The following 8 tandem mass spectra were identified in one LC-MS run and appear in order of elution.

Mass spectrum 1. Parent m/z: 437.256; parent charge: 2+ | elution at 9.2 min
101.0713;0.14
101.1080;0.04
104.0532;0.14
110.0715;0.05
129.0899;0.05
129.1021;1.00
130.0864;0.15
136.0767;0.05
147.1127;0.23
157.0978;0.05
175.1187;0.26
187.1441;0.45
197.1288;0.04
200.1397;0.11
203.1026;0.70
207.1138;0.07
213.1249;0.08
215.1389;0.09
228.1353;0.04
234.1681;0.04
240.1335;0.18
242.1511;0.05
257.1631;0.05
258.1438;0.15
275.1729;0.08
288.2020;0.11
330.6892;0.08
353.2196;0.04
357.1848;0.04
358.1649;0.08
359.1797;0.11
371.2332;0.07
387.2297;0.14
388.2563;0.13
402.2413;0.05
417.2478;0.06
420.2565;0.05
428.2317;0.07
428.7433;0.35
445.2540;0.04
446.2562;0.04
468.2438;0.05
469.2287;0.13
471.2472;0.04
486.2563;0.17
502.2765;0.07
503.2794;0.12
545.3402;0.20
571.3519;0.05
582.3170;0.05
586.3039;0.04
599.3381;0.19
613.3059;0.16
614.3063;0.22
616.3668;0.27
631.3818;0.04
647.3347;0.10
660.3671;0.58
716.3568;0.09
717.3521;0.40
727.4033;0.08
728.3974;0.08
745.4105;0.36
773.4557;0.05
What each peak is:
147.1127,y1+ +K
275.1729,y2+ +Q
388.2563,y3+ +I
503.2794,y4+ +D
616.3668,y5+ +L
745.4105,y6+ +E
258.1438,b2+ +KE
371.2332,b3+ +L
486.2563,b4+ +D
599.3381,b5+ +I
727.4033,b6+ +Q
129.1021,y1-H2O+
130.0864,y1-NH3+
257.1631,y2-H2O+
240.1335,b2-H2O+
353.2196,b3-H2O+
468.2438,b4-H2O+
469.2287,b4-NH3+
582.3170,b5-NH3+
101.1080,a1+
428.7433,precursor-NH3++
471.2472,internal ELDI
101.0713,immonium Q
Match: KELDIQK (almost certain, 99%)
PTMs: none
Calculated monoisotopic mass: 872.4967 Da
Backbone bonds with an ion: 6 of 6
Protein: Pyruvate, phosphate dikinase (Amuc_1974, B2UNS1)
Location: 752-758

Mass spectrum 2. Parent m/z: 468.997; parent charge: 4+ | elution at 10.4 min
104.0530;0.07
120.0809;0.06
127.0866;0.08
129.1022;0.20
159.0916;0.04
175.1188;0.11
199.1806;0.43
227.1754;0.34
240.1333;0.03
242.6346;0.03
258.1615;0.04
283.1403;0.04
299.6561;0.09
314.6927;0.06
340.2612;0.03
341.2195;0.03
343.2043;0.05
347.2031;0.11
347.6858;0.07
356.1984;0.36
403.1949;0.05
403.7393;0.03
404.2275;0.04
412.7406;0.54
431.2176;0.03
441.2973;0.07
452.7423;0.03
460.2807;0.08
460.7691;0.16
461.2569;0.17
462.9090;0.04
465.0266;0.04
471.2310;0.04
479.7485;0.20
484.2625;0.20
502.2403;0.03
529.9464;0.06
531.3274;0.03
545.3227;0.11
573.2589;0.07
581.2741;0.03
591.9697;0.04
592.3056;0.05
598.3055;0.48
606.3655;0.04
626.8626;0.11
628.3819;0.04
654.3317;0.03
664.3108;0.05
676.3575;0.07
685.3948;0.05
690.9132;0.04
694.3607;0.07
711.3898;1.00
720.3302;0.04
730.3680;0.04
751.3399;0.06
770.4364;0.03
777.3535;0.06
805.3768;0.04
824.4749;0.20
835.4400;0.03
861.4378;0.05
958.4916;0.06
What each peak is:
175.1188,y1+ +R
676.3575,y6+
861.4378,y8+ +GQ
431.2176,y8++
958.4916,y9+ +P
479.7485,y9++
730.3680,y13++
529.9464,y14+++ +K
591.9697,y15+++ +W
471.2310,y9-NH3++
258.1615,a2+
104.0530,immonium M
159.0916,immonium W
592.3056,y15+++ 13C
Match: VWKNQKMPGQMGNAKR (highly likely, 90%)
PTMs: none
Calculated monoisotopic mass: 1871.9611 Da
Backbone bonds with an ion: 7 of 15
Protein: Large ribosomal subunit protein uL3 (rplC, B2UMU0)
Location: 157-172
Probable co-eluting peptide: TREEGFGPEVKR, charge 3, m/z 468.91; its peaks: y4+ 531.3274, y5+ 628.3819, b6+ 720.3302, b7+ 777.3535

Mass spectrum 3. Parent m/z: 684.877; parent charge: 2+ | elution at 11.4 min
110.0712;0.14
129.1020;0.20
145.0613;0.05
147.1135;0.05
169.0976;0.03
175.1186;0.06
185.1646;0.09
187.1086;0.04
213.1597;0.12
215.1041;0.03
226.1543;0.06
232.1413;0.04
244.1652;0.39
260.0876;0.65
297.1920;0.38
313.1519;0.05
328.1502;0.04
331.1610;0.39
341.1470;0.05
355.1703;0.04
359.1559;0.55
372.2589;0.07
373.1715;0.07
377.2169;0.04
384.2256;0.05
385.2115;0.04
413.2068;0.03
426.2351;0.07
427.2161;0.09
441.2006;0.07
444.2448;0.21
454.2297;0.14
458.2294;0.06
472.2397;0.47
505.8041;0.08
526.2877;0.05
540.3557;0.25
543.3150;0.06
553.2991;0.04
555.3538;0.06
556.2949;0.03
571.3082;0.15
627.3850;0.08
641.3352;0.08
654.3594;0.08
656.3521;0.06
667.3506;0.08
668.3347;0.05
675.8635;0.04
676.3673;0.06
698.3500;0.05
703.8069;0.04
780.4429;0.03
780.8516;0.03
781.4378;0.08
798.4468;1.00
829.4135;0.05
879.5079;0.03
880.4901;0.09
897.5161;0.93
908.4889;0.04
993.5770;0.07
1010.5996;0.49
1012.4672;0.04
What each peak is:
147.1135,y1+ +K
244.1652,y2+ +P
372.2589,y3+ +K
540.3557,y5+ +PA
627.3850,y6+ +S
798.4468,y8+ +NG
897.5161,y9+ +V
1010.5996,y10+ +L
505.8041,y10++
145.0613,b2+ +SG
260.0876,b3+ +D
359.1559,b4+ +V
472.2397,b5+ +L
571.3082,b6+ +V
129.1020,y1-H2O+
226.1543,y2-H2O+
780.4429,y8-H2O+
879.5079,y9-H2O+
880.4901,y9-NH3+
993.5770,y10-NH3+
341.1470,b4-H2O+
454.2297,b5-H2O+
553.2991,b6-H2O+
331.1610,a4+
444.2448,a5+
543.3150,a6+
676.3673,precursor-NH3++
169.0976,internal PA
185.1646,internal VL-CO
187.1086,internal DV-CO
213.1597,internal VL
215.1041,internal DV
297.1920,internal PAK
313.1519,internal GSPA
384.2256,internal LVNG
385.2115,internal GDVL
Match: SGDVLVNGSPAKPK (almost certain, 99%)
PTMs: none
Calculated monoisotopic mass: 1367.7409 Da
Backbone bonds with an ion: 10 of 13
Protein: Pseudouridine synthase (Amuc_0008, B2UL66)
Location: 36-49

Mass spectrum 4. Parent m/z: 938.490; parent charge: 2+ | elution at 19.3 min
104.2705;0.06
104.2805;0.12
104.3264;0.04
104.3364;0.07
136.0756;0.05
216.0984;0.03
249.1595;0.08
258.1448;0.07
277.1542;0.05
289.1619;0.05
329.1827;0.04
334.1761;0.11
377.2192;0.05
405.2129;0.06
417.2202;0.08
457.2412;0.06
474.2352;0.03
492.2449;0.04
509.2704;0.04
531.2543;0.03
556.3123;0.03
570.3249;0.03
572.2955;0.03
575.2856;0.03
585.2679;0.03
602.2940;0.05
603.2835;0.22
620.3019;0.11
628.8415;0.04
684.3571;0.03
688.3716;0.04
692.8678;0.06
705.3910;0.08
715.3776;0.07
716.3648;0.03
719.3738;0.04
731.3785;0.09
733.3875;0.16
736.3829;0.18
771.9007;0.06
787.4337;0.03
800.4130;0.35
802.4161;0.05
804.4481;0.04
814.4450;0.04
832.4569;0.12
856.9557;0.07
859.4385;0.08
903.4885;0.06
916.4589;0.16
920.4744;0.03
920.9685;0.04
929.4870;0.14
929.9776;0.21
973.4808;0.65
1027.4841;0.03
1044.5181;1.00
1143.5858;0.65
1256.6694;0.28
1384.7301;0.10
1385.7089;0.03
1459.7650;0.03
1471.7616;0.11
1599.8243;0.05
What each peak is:
289.1619,y3+ +GGR
417.2202,y4+ +Q
603.2835,y6+ +GE
731.3785,y7+ +K
802.4161,y8+ +A
859.4385,y9+ +G
916.4589,y10+ +G
973.4808,y11+ +G
1044.5181,y12+ +A
1143.5858,y13+ +V
572.2955,y13++
1256.6694,y14+ +L
628.8415,y14++
1384.7301,y15+ +Q
692.8678,y15++
1471.7616,y16+ +S
736.3829,y16++
771.9007,y17++ +A
1599.8243,y18+ +G
800.4130,y18++
856.9557,y19++ +L
277.1542,b2+ +YL
334.1761,b3+ +G
405.2129,b4+ +A
492.2449,b5+ +S
620.3019,b6+ +Q
733.3875,b7+ +L
832.4569,b8+ +V
903.4885,b9+ +A
1459.7650,b16+
585.2679,y6-H2O+
1027.4841,y12-NH3+
684.3571,y15-NH3++
474.2352,b5-H2O+
602.2940,b6-H2O+
715.3776,b7-H2O+
716.3648,b7-NH3+
814.4450,b8-H2O+
249.1595,a2+
377.2192,a4+
705.3910,a7+
929.4870,precursor-H2O++
929.9776,precursor-NH3++
216.0984,internal SQ
329.1827,internal SQL
136.0756,immonium Y
Match: YLGASQLVAGGGAKGEQGGR (almost certain, 99%)
PTMs: none
Calculated monoisotopic mass: 1874.9599 Da
Backbone bonds with an ion: 16 of 19
Protein: Pseudouridine synthase (Amuc_0242, B2UMD6)
Location: 249-268

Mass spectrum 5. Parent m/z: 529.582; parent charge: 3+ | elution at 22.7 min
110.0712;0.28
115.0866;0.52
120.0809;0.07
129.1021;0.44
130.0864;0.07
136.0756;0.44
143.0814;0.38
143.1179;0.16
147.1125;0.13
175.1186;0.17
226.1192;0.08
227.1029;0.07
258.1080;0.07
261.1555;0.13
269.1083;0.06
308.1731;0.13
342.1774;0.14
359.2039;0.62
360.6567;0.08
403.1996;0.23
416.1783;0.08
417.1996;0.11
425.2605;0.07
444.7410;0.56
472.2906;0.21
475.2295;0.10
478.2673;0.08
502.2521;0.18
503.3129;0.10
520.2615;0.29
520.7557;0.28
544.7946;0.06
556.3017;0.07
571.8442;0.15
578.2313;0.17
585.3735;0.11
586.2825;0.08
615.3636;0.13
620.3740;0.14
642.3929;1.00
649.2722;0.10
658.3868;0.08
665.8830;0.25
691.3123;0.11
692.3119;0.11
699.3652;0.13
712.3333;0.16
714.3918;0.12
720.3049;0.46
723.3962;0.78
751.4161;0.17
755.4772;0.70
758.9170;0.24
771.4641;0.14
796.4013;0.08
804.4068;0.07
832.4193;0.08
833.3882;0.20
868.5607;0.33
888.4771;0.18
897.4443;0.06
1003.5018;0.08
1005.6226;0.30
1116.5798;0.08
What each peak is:
147.1125,y1+ +K
478.2673,y4+ +PYA
796.4013,y7+ +GFN
897.4443,y8+ +T
712.3333,y12++
129.1021,y1-H2O+
130.0864,y1-NH3+
110.0712,immonium H
120.0809,immonium F
136.0756,immonium Y
Match: YPEYHTGFNPYAK (highly likely, 90%)
PTMs: none
Calculated monoisotopic mass: 1585.7201 Da
Backbone bonds with an ion: 5 of 12
Protein: Homoserine dehydrogenase (Amuc_1964, B2UNR1)
Location: 328-340
Probable co-eluting peptide: AADTSHHIIGLIPSR, charge 3, m/z 529.96; its peaks: b2+ 143.0814, y1+ 175.1186, b3+ 258.1080, y3+ 359.2039, y4+ 472.2906, y5+ 585.3735, y6+ 642.3929, b7+ 720.3049, y7+ 755.4772, b8+ 833.3882, y8+ 868.5607, y9+ 1005.6226, b11+ 1116.5798

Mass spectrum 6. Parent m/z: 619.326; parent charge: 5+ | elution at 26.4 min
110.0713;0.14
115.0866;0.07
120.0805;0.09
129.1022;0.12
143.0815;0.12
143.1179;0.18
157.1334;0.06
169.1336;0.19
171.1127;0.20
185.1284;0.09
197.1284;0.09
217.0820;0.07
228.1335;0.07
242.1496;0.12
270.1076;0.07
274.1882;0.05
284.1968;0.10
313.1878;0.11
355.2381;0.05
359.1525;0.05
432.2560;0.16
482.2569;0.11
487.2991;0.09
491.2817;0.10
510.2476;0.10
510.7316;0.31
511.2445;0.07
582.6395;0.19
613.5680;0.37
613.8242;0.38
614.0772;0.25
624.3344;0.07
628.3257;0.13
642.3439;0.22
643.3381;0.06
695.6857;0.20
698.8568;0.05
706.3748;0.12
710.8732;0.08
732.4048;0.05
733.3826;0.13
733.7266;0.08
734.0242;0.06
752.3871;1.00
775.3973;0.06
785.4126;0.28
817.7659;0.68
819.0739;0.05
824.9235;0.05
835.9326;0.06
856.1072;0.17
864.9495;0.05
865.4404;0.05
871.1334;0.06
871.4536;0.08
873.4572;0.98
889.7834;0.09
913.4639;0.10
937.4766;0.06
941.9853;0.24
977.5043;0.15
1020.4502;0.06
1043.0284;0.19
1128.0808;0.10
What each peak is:
432.2560,y4+
710.8732,y12++
775.3973,y13++ +E
824.9235,y14++ +V
873.4572,y15++ +P
582.6395,y15+++
941.9853,y16++ +H
628.3257,y16+++
977.5043,y17++ +A
1043.0284,y18++ +M
695.6857,y18+++
733.3826,y19+++ +I
1128.0808,y20++ +G
752.3871,y20+++
785.4126,y21+++ +V
817.7659,y22+++ +P
856.1072,y23+++ +D
889.7834,y24+++ +T
171.1127,b2+ +IG
284.1968,b3+ +I
355.2381,b4+ +A
642.3439,b7+ +ATD
864.9495,y15-NH3++
624.3344,b7-H2O+
143.1179,a2+
115.0866,internal AA-CO
143.0815,internal AA
157.1334,internal IA-CO
169.1336,internal PV-CO
185.1284,internal IA
197.1284,internal PV
217.0820,internal TD
242.1496,internal GIA
313.1878,internal GIAA
110.0713,immonium H
Match: IGIAATDPVGIMAHPVETIHRHQTDGISR (almost certain, 99%)
PTMs: none
Calculated monoisotopic mass: 3091.5985 Da
Backbone bonds with an ion: 17 of 28
Protein: Putative pre-16S rRNA nuclease (Amuc_1191, B2URD1)
Location: 17-45

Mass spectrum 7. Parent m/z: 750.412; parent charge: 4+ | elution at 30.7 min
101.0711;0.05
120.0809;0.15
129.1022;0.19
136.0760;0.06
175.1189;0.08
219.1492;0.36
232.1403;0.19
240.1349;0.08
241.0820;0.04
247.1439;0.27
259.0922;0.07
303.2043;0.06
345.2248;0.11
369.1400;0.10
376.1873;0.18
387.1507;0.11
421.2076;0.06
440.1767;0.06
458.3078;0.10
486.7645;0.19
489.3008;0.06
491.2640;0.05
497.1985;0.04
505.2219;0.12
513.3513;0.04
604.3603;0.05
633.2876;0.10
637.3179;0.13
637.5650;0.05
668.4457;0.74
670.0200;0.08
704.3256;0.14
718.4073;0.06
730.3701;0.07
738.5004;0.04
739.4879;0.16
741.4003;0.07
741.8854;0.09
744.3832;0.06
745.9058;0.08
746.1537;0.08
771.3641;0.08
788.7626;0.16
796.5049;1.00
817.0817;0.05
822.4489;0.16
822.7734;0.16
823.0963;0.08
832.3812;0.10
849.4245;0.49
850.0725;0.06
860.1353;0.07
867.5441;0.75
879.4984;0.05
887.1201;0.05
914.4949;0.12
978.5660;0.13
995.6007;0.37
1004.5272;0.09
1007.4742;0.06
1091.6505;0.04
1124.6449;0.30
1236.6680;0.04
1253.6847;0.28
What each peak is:
175.1189,y1+ +R
513.3513,y4+ +PLK
738.5004,y6+ +PK
788.7626,y21+++
822.4489,y22+++ +T
860.1353,y23+++ +I
914.4949,y24+++ +Y
421.2076,b3+ +EKY
240.1349,b2-H2O+
745.9058,precursor-H2O++++
746.1537,precursor-NH3++++
136.0760,immonium Y
Match: EKYITPDEAERLSAMELGLNPKPLKR (highly likely, 90%)
PTMs: none
Calculated monoisotopic mass: 2997.5957 Da
Backbone bonds with an ion: 7 of 25
Protein: Glycosyl transferase family 51 (Amuc_2122, B2UPQ3)
Location: 261-286
Probable co-eluting peptide: FVEEQAGAPILLGR, charge 2, m/z 750.42; its peaks: y2+ 232.1403, b2+ 247.1439, y3+ 345.2248, b3+ 376.1873, y4+ 458.3078, b5+ 633.2876, y6+ 668.4457, b6+ 704.3256, y7+ 739.4879, y8+ 796.5049, b8+ 832.3812, y9+ 867.5441, y10+ 995.6007, y11+ 1124.6449, y12+ 1253.6847

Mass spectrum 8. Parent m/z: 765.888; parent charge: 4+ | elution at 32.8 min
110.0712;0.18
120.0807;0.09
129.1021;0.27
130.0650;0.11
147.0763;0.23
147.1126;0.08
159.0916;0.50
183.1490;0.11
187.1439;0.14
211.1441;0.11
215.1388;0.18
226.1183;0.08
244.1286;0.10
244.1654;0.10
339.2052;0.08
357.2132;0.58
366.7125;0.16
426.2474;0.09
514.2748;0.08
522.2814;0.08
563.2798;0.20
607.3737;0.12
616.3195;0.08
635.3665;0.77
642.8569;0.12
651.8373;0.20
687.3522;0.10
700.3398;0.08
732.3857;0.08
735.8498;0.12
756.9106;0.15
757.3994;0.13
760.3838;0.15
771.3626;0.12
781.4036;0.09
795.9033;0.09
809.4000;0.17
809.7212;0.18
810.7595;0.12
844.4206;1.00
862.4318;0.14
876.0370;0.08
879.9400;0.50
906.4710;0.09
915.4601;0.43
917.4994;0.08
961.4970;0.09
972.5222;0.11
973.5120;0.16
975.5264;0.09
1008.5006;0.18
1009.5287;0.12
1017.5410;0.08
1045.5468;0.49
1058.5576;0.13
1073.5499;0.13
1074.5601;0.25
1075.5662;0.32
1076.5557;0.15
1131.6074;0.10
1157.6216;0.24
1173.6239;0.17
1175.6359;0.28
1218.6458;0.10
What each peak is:
147.1126,y1+ +K
426.2474,y4+ +HAA
760.3838,y13++
795.9033,y14++ +A
844.4206,y15++ +P
563.2798,y15+++
879.9400,y16++ +A
915.4601,y17++ +A
1008.5006,y18++ +W
809.4000,y22+++
522.2814,b4+
635.3665,b5+ +L
366.7125,b6++ +P
1045.5468,b9+ +PSE
616.3195,b10++ +W
651.8373,b11++ +A
687.3522,b12++ +A
809.7212,b21+++
129.1021,y1-H2O+
514.2748,b9-H2O++
607.3737,a5+
183.1490,internal LP-CO
211.1441,internal LP
110.0712,immonium H
120.0807,immonium F
159.0916,immonium W
Match: ARFFLPPSEWAAPAWELRGDEAHHAAK (highly likely, 90%)
PTMs: none
Calculated monoisotopic mass: 3059.5155 Da
Backbone bonds with an ion: 12 of 26
Protein: Ribosomal RNA small subunit methyltransferase E (Amuc_1461, B2UL10)
Location: 2-28

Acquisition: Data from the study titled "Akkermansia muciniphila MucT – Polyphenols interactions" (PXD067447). Species: Akkermansia muciniphila ATCC BAA-835. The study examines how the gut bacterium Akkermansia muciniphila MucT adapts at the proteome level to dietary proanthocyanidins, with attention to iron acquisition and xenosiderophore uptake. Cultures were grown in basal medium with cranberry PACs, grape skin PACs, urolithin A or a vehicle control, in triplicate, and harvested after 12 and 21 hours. Proteins were digested with trypsin. How were the spectra acquired? On Orbitrap Exploris 480, using HCD.